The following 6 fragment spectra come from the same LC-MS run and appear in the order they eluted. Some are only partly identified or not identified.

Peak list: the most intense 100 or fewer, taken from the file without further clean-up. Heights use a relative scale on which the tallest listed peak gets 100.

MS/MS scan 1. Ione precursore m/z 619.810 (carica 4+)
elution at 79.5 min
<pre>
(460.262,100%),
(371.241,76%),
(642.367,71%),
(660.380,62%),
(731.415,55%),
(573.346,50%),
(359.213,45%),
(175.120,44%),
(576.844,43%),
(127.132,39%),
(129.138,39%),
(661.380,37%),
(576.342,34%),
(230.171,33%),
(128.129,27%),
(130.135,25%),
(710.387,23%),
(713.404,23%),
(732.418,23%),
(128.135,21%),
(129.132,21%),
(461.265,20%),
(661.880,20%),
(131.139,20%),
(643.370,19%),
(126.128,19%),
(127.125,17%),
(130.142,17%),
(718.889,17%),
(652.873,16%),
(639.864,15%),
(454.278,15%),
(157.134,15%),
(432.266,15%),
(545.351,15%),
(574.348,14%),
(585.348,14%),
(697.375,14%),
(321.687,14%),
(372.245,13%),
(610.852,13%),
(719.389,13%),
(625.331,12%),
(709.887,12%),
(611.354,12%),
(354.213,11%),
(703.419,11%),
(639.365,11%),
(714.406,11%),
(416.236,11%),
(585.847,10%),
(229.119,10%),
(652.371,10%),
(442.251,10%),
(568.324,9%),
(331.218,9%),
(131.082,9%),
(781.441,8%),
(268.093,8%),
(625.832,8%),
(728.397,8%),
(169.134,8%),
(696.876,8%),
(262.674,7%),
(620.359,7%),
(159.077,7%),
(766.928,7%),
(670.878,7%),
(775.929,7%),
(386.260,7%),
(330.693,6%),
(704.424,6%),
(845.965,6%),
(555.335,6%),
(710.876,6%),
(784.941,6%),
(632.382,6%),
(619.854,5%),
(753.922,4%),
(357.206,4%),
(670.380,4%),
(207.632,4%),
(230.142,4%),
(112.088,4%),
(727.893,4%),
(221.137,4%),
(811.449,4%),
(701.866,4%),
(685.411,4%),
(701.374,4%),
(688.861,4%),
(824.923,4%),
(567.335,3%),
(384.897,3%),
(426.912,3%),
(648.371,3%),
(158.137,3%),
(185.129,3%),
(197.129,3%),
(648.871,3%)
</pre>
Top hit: [TMT6plex]-ETISAIDTS[Phospho]PK[TMT6plex]ENT[Phospho]PVR (confidence 0.95); [TMT6plex]-ETISAIDT[Phospho]SPK[TMT6plex]ENT[Phospho]PVR (confidence 0.05)
Ions assigned (best match): 460.262 b2, 371.241 y3, 642.367 b4-H2O, 660.380 b4, 731.415 b5, 573.346 b3, 359.213 b1, 175.120 y1, 576.844 y8-H3PO4(2+) isotope, 127.132 reporter ion, 129.138 reporter ion, 661.380 b4 isotope, 576.342 y8-H3PO4(2+), 230.171 intact tag, 128.129 reporter ion, 130.135 reporter ion, 713.404 b5-H2O, 732.418 b5 isotope, 128.135 reporter ion, 129.132 reporter ion, 461.265 b2 isotope, 131.139 reporter ion, 643.370 b4-H2O isotope, 126.128 reporter ion, 127.125 reporter ion, 130.142 reporter ion, 454.278 y4-H3PO4, 157.134 AI-CO internal, 432.266 a2, 545.351 a3, 574.348 b3 isotope, 372.245 y3 isotope, 625.331 y8(2+), 354.213 y3-NH3, 703.419 a5, 714.406 b5-H2O isotope, 229.119 ID internal, 442.251 b2-H2O, 568.324 y5-H3PO4, 331.218 a1, 131.082 SA-CO internal, 625.832 y8(2+) isotope, 169.134 PV-CO internal, 159.077 SA internal, 704.424 a5 isotope, 555.335 b3-H2O, 632.382 a4, 112.088 immonium R-NH3, 158.137 AI-CO internal isotope, 185.129 AI internal, 197.129 PV internal

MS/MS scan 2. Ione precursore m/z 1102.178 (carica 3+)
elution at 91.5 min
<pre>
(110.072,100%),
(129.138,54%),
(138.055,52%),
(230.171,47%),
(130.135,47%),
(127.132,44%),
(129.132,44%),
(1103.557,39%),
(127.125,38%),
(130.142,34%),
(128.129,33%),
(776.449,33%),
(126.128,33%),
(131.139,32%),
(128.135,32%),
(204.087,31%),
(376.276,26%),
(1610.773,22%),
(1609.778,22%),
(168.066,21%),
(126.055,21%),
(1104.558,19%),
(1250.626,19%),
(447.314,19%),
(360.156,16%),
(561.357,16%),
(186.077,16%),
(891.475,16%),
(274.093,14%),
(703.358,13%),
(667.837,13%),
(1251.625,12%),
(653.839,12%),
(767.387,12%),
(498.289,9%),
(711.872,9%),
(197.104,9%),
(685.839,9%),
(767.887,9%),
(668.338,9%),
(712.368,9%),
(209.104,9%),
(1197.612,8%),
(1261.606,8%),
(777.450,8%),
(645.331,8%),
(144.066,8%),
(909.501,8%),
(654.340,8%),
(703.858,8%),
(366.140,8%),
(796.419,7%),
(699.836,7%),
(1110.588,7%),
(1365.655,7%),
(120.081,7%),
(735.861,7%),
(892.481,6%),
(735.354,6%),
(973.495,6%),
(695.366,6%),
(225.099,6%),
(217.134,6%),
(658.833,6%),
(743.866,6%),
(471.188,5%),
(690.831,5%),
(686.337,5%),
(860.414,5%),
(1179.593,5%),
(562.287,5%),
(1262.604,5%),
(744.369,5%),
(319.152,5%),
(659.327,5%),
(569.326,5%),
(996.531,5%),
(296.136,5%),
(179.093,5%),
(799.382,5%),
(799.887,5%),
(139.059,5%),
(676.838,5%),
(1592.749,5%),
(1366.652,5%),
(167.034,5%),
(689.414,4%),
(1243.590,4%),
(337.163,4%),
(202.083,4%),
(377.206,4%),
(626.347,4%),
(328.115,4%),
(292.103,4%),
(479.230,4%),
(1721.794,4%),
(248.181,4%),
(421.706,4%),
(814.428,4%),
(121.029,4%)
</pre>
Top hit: [TMT6plex]-M[Oxidation]GQAGS[Phospho]TISNSHAQPFDFPDDSQNAK[TMT6plex] (confidence 0.55); [TMT6plex]-M[Oxidation]GQAGST[Phospho]ISNSHAQPFDFPDDSQNAK[TMT6plex] (confidence 0.35)
Ions assigned (best match): 110.072 immonium H, 129.138 reporter ion, 230.171 intact tag, 130.135 reporter ion, 127.132 reporter ion, 129.132 reporter ion, 127.125 reporter ion, 130.142 reporter ion, 128.129 reporter ion, 776.449 y5, 126.128 reporter ion, 131.139 reporter ion, 128.135 reporter ion, 376.276 y1, 1610.773 y12 isotope, 1609.778 y12, 1250.626 y9, 447.314 y2, 360.156 PFD internal, 561.357 y3, 891.475 y6, 1251.625 y9 isotope, 498.289 b3-CH4SO, 1261.606 b11-H3PO4, 777.450 y5 isotope, 699.836 b12-H3PO4(2+), 1365.655 y10, 120.081 immonium F, 735.861 b13-H3PO4(2+) isotope, 892.481 y6 isotope, 735.354 b13-H3PO4(2+), 973.495 b8-H3PO4, 860.414 b7-H3PO4, 562.287 b3, 1262.604 b11-H3PO4 isotope, 569.326 b4-CH4SO, 296.136 SHA internal, 799.382 b14-H3PO4(2+), 799.887 b14-H3PO4(2+) isotope, 1592.749 y12-NH3, 1366.652 y10 isotope, 689.414 y4, 337.163 HAQ internal, 377.206 b1, 626.347 b5-CH4SO, 328.115 PDD internal

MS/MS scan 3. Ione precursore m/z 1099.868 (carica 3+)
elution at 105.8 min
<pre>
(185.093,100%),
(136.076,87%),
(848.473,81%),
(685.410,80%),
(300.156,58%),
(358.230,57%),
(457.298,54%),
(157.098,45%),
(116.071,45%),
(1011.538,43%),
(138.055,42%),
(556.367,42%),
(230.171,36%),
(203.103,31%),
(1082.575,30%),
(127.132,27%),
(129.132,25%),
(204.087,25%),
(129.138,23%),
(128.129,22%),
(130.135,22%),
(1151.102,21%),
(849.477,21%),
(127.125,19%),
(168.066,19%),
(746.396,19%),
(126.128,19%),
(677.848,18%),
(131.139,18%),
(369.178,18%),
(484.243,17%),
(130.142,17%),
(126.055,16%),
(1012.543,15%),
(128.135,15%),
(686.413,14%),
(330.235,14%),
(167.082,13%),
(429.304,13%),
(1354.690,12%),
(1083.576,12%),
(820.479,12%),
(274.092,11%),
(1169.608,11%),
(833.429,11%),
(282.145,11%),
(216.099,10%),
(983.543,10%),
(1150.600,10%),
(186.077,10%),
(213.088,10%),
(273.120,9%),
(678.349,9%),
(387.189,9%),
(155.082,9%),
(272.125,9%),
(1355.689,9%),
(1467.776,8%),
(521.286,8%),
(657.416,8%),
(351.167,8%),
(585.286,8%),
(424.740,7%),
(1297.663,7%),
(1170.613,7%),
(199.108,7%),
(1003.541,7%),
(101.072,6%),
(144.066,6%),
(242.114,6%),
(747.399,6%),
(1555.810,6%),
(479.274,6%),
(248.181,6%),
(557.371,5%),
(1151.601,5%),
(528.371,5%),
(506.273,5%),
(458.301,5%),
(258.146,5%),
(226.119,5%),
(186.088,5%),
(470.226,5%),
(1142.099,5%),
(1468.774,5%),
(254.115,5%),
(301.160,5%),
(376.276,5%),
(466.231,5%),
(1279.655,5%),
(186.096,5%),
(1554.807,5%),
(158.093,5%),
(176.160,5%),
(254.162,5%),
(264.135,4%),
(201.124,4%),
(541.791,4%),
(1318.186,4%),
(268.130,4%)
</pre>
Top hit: [TMT6plex]-QVVEYYASQGISPGAPRPST[Phospho]PAM[Oxidation]TPSPSP (confidence 0.65); [TMT6plex]-QVVEYYASQGISPGAPRPS[Phospho]TPAM[Oxidation]TPSPSP (confidence 0.25)
Ions assigned (best match): 185.093 y2-H2O, 136.076 immonium Y, 848.473 b5, 685.410 b4, 300.156 y3, 358.230 b1, 457.298 b2, 116.071 y1, 1011.538 b6, 556.367 b3, 230.171 intact tag, 203.103 y2, 1082.575 b7, 127.132 reporter ion, 129.132 reporter ion, 129.138 reporter ion, 128.129 reporter ion, 130.135 reporter ion, 1151.102 b20-H3PO4(2+) isotope, 849.477 b5 isotope, 127.125 reporter ion, 126.128 reporter ion, 131.139 reporter ion, 369.178 y4-H2O, 484.243 y5, 130.142 reporter ion, 1012.543 b6 isotope, 128.135 reporter ion, 686.413 b4 isotope, 330.235 a1, 429.304 a2, 1354.690 b10, 1083.576 b7 isotope, 820.479 a5, 1169.608 b8, 282.145 y3-H2O, 216.099 SQ internal, 983.543 a6, 1150.600 b20-H3PO4(2+), 273.120 SQG internal, 387.189 y4, 155.082 PG internal, 272.125 SPS internal, 1355.689 b10 isotope, 1467.776 b11, 657.416 a4, 585.286 y6, 1297.663 b9, 1170.613 b8 isotope, 199.108 TP internal, 101.072 immonium Q, 242.114 SPG internal, 1555.810 b12 isotope, 479.274 PGAPR internal, 557.371 b3 isotope, 1151.601 b20-H3PO4(2+) 2nd isotope, 528.371 a3, 458.301 b2 isotope, 258.146 GIS internal, 226.119 PGA internal, 186.088 QG internal, 1468.774 b11 isotope, 254.115 SPS-H2O internal, 301.160 y3 isotope, 466.231 y5-H2O, 1279.655 b9-H2O, 186.096 y2-H2O isotope, 1554.807 b12, 158.093 QG-CO internal, 254.162 PR internal, 201.124 IS internal

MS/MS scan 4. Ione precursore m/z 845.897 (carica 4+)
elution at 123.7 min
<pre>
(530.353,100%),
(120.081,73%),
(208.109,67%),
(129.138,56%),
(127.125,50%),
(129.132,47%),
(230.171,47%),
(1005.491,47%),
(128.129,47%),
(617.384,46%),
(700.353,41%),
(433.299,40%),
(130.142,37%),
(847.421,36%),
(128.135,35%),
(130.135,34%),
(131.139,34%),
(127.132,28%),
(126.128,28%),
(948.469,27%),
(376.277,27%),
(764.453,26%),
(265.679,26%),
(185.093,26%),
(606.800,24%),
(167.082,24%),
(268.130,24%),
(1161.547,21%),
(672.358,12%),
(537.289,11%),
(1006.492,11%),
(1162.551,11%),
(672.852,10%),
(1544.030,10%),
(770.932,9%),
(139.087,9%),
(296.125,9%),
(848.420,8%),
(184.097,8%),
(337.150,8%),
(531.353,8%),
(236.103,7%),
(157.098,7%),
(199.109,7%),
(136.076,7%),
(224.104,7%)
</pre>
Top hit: [TMT6plex]-GYSYFTGSS[Phospho]PPLSPSTPSES[Phospho]PTFSPGK[TMT6plex] (confidence 0.20); [TMT6plex]-GYSYFTGSS[Phospho]PPLS[Phospho]PSTPSESPTFSPGK[TMT6plex] (confidence 0.20); [TMT6plex]-GYSYFTGSS[Phospho]PPLSPST[Phospho]PSESPTFSPGK[TMT6plex] (confidence 0.10); anything else (confidence 0.50)
Ions assigned (best match): 530.353 y3, 120.081 immonium F, 129.138 reporter ion, 127.125 reporter ion, 129.132 reporter ion, 230.171 intact tag, 1005.491 b7, 128.129 reporter ion, 617.384 y4, 700.353 b4, 433.299 y2, 130.142 reporter ion, 128.135 reporter ion, 130.135 reporter ion, 131.139 reporter ion, 127.132 reporter ion, 126.128 reporter ion, 948.469 b6, 376.277 y1, 764.453 y5, 265.679 y3(2+), 185.093 SP internal, 167.082 SP-H2O internal, 1161.547 b9-H3PO4, 672.358 a4, 537.289 b3, 1006.492 b7 isotope, 1162.551 b9-H3PO4 isotope, 531.353 y3 isotope, 157.098 SP-CO internal, 199.109 TP internal, 136.076 immonium Y

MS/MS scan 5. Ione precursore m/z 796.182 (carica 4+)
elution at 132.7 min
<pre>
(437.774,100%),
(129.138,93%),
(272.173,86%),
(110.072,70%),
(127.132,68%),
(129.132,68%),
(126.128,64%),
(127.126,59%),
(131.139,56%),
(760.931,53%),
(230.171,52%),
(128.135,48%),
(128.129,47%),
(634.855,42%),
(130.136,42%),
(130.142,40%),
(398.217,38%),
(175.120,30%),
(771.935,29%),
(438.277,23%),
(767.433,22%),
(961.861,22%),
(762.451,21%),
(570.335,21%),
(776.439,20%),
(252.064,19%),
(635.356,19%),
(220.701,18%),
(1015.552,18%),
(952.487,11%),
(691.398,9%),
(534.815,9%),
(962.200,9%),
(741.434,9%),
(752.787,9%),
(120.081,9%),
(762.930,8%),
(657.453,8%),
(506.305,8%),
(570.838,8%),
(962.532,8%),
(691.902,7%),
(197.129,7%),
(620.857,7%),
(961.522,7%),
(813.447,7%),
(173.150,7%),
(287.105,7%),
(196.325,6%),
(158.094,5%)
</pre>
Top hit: [TMT6plex]-AK[TMT6plex]TDHGAEIVYK[TMT6plex]SPVVSGDTS[Phospho]PR (confidence 0.60); [TMT6plex]-AK[TMT6plex]TDHGAEIVYK[TMT6plex]SPVVS[Phospho]GDTSPR (confidence 0.10); [TMT6plex]-AK[TMT6plex]TDHGAEIVY[Phospho]K[TMT6plex]SPVVSGDTSPR (confidence 0.10); [TMT6plex]-AK[TMT6plex]TDHGAEIVYK[TMT6plex]SPVVSGDT[Phospho]SPR (confidence 0.05); anything else (confidence 0.15)
Ions assigned (best match): 437.774 b4(2+), 129.138 reporter ion, 272.173 y2, 110.072 immonium H, 127.132 reporter ion, 129.132 reporter ion, 126.128 reporter ion, 127.126 reporter ion, 131.139 reporter ion, 230.171 intact tag, 128.135 reporter ion, 128.129 reporter ion, 634.855 b8(2+), 130.136 reporter ion, 130.142 reporter ion, 175.120 y1, 438.277 b4(2+) isotope, 570.335 b7(2+), 635.356 b8(2+) isotope, 691.398 b9(2+), 534.815 b6(2+), 506.305 b5(2+), 570.838 b7(2+) isotope, 691.902 b9(2+) isotope, 197.129 PV internal, 158.094 y1-NH3

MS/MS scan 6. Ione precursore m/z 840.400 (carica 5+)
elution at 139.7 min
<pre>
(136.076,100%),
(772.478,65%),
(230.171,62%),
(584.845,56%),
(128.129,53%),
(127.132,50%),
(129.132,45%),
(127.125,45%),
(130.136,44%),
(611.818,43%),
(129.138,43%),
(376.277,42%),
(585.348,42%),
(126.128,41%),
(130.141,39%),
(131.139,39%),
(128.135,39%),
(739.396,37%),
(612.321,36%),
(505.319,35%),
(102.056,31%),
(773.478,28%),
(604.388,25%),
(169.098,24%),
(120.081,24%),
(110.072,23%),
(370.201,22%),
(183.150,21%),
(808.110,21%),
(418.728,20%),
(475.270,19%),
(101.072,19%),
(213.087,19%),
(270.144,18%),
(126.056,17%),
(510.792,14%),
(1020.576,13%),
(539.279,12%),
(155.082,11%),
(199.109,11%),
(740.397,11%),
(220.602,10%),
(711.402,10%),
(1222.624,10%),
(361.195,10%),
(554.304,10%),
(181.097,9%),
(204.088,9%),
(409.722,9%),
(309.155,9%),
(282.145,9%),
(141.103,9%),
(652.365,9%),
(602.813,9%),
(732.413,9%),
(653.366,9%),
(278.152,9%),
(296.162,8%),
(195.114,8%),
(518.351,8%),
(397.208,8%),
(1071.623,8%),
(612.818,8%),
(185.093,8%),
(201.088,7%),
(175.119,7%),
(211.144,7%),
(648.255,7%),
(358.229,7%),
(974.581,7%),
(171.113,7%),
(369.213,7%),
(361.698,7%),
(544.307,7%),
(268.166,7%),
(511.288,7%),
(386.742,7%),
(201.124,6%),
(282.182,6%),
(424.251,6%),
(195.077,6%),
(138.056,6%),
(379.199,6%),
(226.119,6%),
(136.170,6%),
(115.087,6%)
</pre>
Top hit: [TMT6plex]-GHDLSPLASDILTNTSGSM[Oxidation]DEGDDY[Phospho]LPPTTPAVEK[TMT6plex] (confidence 0.35); [TMT6plex]-GHDLSPLASDILTNTS[Phospho]GSM[Oxidation]DEGDDYLPPTTPAVEK[TMT6plex] (confidence 0.15); [TMT6plex]-GHDLSPLASDILTNTSGS[Phospho]M[Oxidation]DEGDDYLPPTTPAVEK[TMT6plex] (confidence 0.15); [TMT6plex]-GHDLSPLASDILT[Phospho]NTSGSM[Oxidation]DEGDDYLPPTTPAVEK[TMT6plex] (confidence 0.10); anything else (confidence 0.25)
Ions assigned (best match): 136.076 immonium Y, 772.478 y5, 230.171 intact tag, 584.845 y9(2+), 128.129 reporter ion, 127.132 reporter ion, 129.132 reporter ion, 127.125 reporter ion, 130.136 reporter ion, 611.818 b10(2+), 129.138 reporter ion, 376.277 y1, 585.348 y9(2+) isotope, 126.128 reporter ion, 130.141 reporter ion, 131.139 reporter ion, 128.135 reporter ion, 739.396 b5, 612.321 b10(2+) isotope, 505.319 y2, 102.056 immonium E, 773.478 y5 isotope, 604.388 y3, 169.098 PA internal, 110.072 immonium H, 370.201 b5(2+), 183.150 PL-CO internal, 418.728 b6(2+), 475.270 b7(2+), 270.144 b3(2+), 510.792 b8(2+), 1020.576 b8, 539.279 b3, 199.109 PT internal, 740.397 b5 isotope, 711.402 a5, 1222.624 b10, 361.195 b5-H2O(2+), 554.304 b9(2+), 181.097 PT-H2O internal, 409.722 b6-H2O(2+), 141.103 PA-CO internal, 652.365 b4, 602.813 b10-H2O(2+), 278.152 PPT-H2O internal, 296.162 PPT internal, 195.114 PP internal, 397.208 PPTT internal, 1071.623 y8, 612.818 b10(2+) 2nd isotope, 185.093 SP internal, 211.144 PL internal, 974.581 y7, 171.113 AV internal, 369.213 SPLA internal, 361.698 b5-H2O(2+) isotope, 268.166 PAV internal, 511.288 b8(2+) isotope, 386.742 y5(2+), 201.124 LS internal, 282.182 PLA internal, 424.251 b2

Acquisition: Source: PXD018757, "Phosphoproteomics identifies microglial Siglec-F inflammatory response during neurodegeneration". The sample was sourced from Mus musculus. Sample conditions: method: TMT labelled, phosphopeptide enrichment, LC-MS/MS. Protease used: trypsin. Fragmentation technique: HCD.